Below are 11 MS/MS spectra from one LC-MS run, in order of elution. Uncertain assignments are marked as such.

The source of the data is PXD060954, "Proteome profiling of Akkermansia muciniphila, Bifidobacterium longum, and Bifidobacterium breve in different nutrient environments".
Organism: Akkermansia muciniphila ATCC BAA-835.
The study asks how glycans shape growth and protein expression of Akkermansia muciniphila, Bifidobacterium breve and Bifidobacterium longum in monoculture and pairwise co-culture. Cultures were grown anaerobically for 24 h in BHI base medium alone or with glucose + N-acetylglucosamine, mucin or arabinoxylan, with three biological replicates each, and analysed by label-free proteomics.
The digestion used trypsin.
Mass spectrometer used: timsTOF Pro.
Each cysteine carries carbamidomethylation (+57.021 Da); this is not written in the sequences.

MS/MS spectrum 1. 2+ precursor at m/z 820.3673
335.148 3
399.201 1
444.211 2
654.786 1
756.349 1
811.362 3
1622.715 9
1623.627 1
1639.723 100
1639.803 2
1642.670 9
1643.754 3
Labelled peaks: 335.148: y2, 444.211: b4, 654.786: y10-NH3++, 811.362: precursor-H2O++, 1639.723: precursor
Interpretation: EGKEPIHFDHDCR
Certainty: 60%
Other candidates: another sequence or form (40%)

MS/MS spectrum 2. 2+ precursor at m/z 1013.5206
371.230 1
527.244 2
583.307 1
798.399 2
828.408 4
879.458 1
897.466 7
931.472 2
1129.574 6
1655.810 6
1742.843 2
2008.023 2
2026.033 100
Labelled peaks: 931.472: y9, 1129.574: y11, 1655.810: y16, 828.408: y16++, 1742.843: y17, 371.230: b4, 583.307: b6, 798.399: b8, 897.466: b9, 879.458: b9-H2O, 2026.033: precursor, 527.244: internal-PDSQV
Interpretation: LGLSPDSQVPTPEGETASLK
Certainty: 90%
Other candidates: none
Matched intensity: 99%
Protein: assimilatory sulfite reductase (NADPH) (Amuc_0631, B2UPJ1)
Residues: 69-88

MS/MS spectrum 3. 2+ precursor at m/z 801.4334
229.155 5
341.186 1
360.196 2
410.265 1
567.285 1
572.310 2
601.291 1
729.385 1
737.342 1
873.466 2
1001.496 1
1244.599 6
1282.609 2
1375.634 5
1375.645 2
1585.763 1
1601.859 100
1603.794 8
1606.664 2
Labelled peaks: 873.466: y8, 729.385: b6, 1601.859: precursor
Interpretation: KSLVWDEAQVLTGR
Certainty: 60%
Other candidates: another sequence or form (40%)

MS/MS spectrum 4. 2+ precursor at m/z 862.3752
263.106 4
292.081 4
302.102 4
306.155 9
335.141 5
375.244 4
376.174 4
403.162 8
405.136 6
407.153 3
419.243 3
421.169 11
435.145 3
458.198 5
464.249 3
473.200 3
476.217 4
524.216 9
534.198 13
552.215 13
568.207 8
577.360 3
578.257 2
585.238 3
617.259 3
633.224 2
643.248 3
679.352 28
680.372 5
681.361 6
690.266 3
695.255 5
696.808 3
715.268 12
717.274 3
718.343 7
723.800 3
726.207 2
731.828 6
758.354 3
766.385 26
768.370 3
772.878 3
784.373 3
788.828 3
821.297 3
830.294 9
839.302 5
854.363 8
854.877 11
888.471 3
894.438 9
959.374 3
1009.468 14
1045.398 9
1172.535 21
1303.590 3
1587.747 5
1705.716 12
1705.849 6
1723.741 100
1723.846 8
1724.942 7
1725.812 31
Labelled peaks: 306.155: y2, 419.243: y3, 679.352: y5, 766.385: y6, 894.438: y7, 1009.468: y8, 1172.535: y9, 1303.590: y10, 788.828: y13++, 263.106: b2, 421.169: b4, 552.215: b5, 715.268: b6, 830.294: b7, 1045.398: b9, 578.257: y9-NH3++, 403.162: b4-H2O, 534.198: b5-H2O, 524.216: a5, 1723.741: precursor, 407.153: internal-YDQ
Interpretation: FDASMYDQSPYLMR
Certainty: 99%
Other candidates: none
Matched intensity: 58%
Protein: Transglutaminase-like domain-containing protein (Amuc_0769, B2UQ69)
Residues: 195-208

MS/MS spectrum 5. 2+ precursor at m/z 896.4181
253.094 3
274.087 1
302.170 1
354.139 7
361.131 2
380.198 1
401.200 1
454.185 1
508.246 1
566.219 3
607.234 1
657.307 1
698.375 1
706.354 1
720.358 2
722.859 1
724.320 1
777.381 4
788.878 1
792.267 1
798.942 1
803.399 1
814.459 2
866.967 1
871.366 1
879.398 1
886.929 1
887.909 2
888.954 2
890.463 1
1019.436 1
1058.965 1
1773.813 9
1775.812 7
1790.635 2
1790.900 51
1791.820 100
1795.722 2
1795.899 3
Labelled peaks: 508.246: y4, 253.094: b2, 354.139: b3, 566.219: b5, 871.366: b8, 887.909: precursor-NH3++, 1791.820: precursor
Interpretation: DHTPDGTFQTALEGFR
Certainty: 90%
Other candidates: none
Matched intensity: 52%
Protein: Homoserine O-acetyltransferase (metXA, B2ULH3)
Residues: 298-313

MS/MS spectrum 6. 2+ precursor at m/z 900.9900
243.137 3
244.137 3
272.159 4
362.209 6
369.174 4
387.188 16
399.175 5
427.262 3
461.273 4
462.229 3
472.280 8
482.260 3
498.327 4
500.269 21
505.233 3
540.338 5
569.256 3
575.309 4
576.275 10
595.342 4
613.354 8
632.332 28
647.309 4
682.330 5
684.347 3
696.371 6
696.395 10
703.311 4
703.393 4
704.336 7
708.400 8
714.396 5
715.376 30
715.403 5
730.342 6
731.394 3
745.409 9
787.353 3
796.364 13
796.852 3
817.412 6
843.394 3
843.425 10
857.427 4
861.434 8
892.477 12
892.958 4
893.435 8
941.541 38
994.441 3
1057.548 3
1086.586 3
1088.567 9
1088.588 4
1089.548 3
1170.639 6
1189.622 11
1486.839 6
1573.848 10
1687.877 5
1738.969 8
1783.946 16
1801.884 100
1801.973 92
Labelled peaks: 715.376: y6, 500.269: y9++, 462.229: b4, 731.394: b7, 1086.586: b11, 892.477: precursor-NH3++
Interpretation: GLYQVGLAGNLPPVM[+15.9949]QK
Certainty: 45%
Other candidates: EIESRIQELEASLKR (5%); another sequence or form (50%)
The fragments do not clearly separate these candidates.
Probably co-isolated: IDSALLTM[+15.9949]PVIGNVQSK [z=2] - 575.309: y5, 613.354: b6, 632.332: y6, 714.396: b7, 861.434: b8, 941.541: y9, 1057.548: b10, 1088.567: y10, 1170.639: b11, 1189.622: y11, 1573.848: y15

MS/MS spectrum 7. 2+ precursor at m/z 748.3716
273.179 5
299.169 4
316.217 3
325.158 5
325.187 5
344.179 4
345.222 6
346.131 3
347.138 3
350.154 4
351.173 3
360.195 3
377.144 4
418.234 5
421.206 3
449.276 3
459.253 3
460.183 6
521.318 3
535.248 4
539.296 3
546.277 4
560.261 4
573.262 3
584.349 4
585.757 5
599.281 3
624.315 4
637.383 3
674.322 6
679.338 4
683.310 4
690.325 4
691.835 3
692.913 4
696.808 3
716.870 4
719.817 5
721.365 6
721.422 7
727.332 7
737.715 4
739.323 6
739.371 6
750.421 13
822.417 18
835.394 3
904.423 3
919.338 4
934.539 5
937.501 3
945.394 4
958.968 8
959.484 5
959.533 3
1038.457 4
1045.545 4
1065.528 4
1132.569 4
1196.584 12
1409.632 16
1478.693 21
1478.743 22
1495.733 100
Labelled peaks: 721.365: y6, 822.417: y7, 1196.584: y11, 674.322: b6, 459.253: y4-NH3, 739.371: precursor-H2O++, 1495.733: precursor
Interpretation: WLGGM[+15.9949]LTNMSTIR
Certainty: 90%
Other candidates: none
Matched intensity: 34%
Protein: Small ribosomal subunit protein uS2 (rpsB, B2UPX6)
Residues: 96-108

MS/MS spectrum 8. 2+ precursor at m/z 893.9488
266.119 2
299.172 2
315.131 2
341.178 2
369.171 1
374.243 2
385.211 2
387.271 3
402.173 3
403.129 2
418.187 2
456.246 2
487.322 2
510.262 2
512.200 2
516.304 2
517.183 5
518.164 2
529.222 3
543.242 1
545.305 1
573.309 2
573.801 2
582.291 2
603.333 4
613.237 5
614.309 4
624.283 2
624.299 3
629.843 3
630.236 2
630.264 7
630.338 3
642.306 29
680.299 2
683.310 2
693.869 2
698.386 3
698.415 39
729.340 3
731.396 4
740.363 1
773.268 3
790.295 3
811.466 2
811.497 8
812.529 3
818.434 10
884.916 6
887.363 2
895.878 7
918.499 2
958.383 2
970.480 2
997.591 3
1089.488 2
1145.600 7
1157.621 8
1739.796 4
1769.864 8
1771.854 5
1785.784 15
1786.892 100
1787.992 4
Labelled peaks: 374.243: y3, 487.322: y4, 698.415: y6, 811.497: y7, 997.591: y9, 1157.621: y10, 517.183: b5, 630.264: b6, 790.295: b7, 1089.488: b10, 613.237: b6-NH3, 773.268: b7-NH3, 958.383: b9-H2O, 1786.892: precursor, 299.172: internal-ANL
Interpretation: CGNANLCSVIPNLQVK
Certainty: 90%
Other candidates: none
Matched intensity: 51%
Protein: Citramalate synthase (Amuc_2039, B2UP78)
Residues: 241-256

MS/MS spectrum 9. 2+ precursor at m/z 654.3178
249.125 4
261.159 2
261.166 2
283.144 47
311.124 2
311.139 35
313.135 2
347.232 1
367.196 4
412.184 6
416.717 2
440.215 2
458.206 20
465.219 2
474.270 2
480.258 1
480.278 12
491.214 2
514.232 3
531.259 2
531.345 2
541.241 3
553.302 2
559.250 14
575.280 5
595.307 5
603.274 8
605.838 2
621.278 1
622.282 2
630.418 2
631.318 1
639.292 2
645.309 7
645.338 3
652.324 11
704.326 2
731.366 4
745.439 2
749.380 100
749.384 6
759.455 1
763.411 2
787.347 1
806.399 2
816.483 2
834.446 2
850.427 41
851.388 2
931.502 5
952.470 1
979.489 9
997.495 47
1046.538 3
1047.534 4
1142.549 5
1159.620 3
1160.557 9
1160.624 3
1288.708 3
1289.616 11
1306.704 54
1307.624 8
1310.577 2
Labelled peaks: 367.196: y3, 480.278: y4, 595.307: y5, 652.324: y6, 749.384: y7, 850.427: y8, 997.495: y9, 1160.557: y10, 311.139: b2, 458.206: b3, 559.250: b4, 731.366: y7-H2O, 979.489: y9-H2O, 1142.549: y10-H2O, 541.241: b4-H2O, 283.144: a2, 531.259: a4, 645.309: precursor-H2O++, 1307.624: precursor, 412.184: internal-YFT, 440.215: internal-PGDLG, 603.274: internal-PGDLGY
Interpretation: FYFTPGDLGYK
Certainty: 99%
Other candidates: none
Matched intensity: 54%
Protein: Nitrilase/cyanide hydratase and apolipoprotein N-acyltransferase (Amuc_2118, B2UPP9)
Residues: 127-137
Probably co-isolated: FLDDADVALSLK [z=2] - 261.159: b2, 491.214: b4, 531.345: y5, 630.418: y6, 745.439: y7, 816.483: y8, 931.502: y9, 1046.538: y10, 1159.620: y11

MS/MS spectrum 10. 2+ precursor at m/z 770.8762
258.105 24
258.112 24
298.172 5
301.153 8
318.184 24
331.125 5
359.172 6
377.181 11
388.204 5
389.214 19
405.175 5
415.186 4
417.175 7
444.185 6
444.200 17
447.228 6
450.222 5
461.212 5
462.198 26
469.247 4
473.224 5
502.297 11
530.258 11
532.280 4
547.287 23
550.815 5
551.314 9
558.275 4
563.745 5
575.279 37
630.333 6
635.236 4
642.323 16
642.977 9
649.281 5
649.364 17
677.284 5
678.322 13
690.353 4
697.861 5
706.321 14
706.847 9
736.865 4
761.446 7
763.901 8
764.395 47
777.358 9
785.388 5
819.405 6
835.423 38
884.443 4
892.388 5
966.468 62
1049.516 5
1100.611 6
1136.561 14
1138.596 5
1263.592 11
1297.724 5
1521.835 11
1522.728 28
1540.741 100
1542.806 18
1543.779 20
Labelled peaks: 389.214: y4, 502.297: y5, 649.364: y6, 764.395: y7, 835.423: y8, 966.468: y9, 1136.561: y11, 642.323: y12++, 706.847: y13++, 258.105: b3, 405.175: b4, 462.198: b5, 575.279: b6, 706.321: b7, 777.358: b8, 892.388: b9, 301.153: y3-NH3, 444.185: b5-H2O, 377.181: a4, 547.287: a6, 678.322: a7, 1540.741: precursor
Interpretation: AGEFGLMADFLAGNK
Certainty: 99%
Other candidates: none
Matched intensity: 60%
Protein: TraB/GumN family protein (Amuc_1419, B2UKW9)
Residues: 228-242

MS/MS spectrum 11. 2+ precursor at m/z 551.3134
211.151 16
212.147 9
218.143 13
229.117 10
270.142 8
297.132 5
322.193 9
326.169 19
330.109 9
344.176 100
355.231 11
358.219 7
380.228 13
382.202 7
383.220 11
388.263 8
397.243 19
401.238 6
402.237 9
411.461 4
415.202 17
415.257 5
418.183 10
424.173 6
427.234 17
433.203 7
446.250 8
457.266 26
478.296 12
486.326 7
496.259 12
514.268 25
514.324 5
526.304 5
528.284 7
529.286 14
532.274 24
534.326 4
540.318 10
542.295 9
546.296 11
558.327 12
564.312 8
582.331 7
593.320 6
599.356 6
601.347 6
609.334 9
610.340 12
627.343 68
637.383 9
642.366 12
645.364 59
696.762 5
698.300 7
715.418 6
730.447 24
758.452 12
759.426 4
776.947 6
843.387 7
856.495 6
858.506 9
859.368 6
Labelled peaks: 344.176: y3, 457.266: y4, 532.274: b5, 645.364: b6, 758.452: b7, 229.117: y2-H2O, 326.169: y3-H2O, 427.234: b4-H2O, 514.268: b5-H2O, 627.343: b6-H2O, 401.238: internal-LVTS, 415.257: internal-TSIL
Interpretation: MLVTSILPLD
Certainty: 90%
Other candidates: none
Matched intensity: 44%
Protein: Cupin 2 conserved barrel domain protein (Amuc_0914, B2UQL1)
Residues: 103-112